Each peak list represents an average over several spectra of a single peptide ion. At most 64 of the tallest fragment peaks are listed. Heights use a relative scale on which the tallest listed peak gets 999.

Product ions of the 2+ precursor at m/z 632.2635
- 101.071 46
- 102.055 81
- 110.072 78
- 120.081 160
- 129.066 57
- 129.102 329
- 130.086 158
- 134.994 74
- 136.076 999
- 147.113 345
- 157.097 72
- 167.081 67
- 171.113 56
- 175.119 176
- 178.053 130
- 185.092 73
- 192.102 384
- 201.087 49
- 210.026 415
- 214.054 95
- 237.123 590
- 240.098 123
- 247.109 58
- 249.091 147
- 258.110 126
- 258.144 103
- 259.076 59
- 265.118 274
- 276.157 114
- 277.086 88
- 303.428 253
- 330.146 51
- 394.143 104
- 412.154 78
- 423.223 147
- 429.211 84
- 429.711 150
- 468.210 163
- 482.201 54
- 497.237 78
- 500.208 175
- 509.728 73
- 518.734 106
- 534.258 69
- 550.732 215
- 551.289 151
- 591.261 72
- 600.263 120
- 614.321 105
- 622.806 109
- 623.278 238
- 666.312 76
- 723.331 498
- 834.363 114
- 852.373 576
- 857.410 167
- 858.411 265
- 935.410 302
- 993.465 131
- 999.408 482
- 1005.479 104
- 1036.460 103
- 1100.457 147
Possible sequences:
- YTM(+15.99)EGDQFEK (high)
Mods: oxidation on M3; Molecular formula: C54H78N12O21S; Calculated mass: 1262.5125 Da; Residues the ladder does not order: D6-Q7
Assigned peaks:
136.076: immonium Y
237.123: a2
852.373: y7
723.331: y6
999.408: y8
147.113: y1
129.102: y1-H2O
935.410: y8-CH4SO
265.118: b2
550.732: y9^2
500.208: y8^2
468.210: y8-CH4SO^2
120.081: immonium F
130.086: y1-NH3
423.223: y3
1100.457: y9
249.091: internal TM(+15.99)
600.263: prec-CH4SO^2
834.363: y7-H2O
276.157: y2
518.734: y9-CH4SO^2
394.143: b3-H2O
258.144: y2-H2O
1036.460: y9-CH4SO
277.086: internal M(+15.99)E
102.055: immonium E
412.154: b3
666.312: y5
534.258: y4-NH3
259.076: internal M(+15.99)E-H2O
247.109: b2-H2O
101.071: immonium Q

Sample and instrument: Organism of origin: Escherichia coli. Note that fragmentation was by HCD.